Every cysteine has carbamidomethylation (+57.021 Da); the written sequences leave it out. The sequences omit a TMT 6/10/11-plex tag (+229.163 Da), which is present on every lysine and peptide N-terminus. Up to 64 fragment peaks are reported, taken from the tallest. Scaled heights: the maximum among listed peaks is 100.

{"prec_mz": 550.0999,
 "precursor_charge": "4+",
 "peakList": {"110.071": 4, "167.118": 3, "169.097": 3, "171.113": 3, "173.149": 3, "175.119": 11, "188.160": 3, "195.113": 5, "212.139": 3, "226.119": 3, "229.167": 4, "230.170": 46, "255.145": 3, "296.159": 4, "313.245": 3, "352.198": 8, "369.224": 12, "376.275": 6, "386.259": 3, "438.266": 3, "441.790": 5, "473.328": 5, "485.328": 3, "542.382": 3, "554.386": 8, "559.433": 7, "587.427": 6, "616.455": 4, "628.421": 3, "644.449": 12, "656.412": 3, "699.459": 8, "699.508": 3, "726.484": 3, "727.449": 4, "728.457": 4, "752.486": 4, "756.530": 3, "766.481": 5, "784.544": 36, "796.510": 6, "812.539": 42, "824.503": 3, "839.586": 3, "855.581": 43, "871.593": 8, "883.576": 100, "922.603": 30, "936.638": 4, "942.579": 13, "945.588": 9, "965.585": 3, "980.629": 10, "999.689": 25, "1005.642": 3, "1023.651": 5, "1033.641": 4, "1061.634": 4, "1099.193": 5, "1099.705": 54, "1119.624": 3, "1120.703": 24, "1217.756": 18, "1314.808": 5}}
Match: KGPAAPPPTPVKPPR - 0.99
Chemical formula: C94[13C]12H176N23[15N]3O23
Error: -0.5 ppm
Intensity explained: 68%
Bond coverage: 11 of 14
Species: Homo sapiens
Order taken from the database: P3-A4, P10-V11
Labelled peaks: 167.118 int(PP-CO), 169.097 int(PA), 175.119 y1, 195.113 int(PP), 226.119 int(GPA), 230.170 intact tag, 255.145 y2-NH3, 296.159 int(PPT), 352.198 y3-NH3, 369.224 y3, 554.386 int(PVK), 559.433 a1, 587.427 b1, 616.455 a2, 644.449 b2, 726.484 y4, 727.449 b11-H2O++, 752.486 int(PTPVK), 784.544 a4, 812.539 b4, 855.581 a5, 883.576 b5, 922.603 y6, 980.629 b6, 1005.642 y7-H2O, 1023.651 y7, 1099.193 precursor++, 1120.703 y8, 1217.756 y9, 1314.808 y10

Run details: The specimen is from Homo sapiens. Conditions of this sample: material: esophageal biopsy; multiplexed: Barrett's esophagus, paired adjacent normal and non-Barrett's control biopsies. Proteins were cut into peptides with trypsin. Mass spectrometer: Q Exactive HF-X. Peaks come from MaxQuant's processed lists, in which most multiply charged fragments are given as 1+.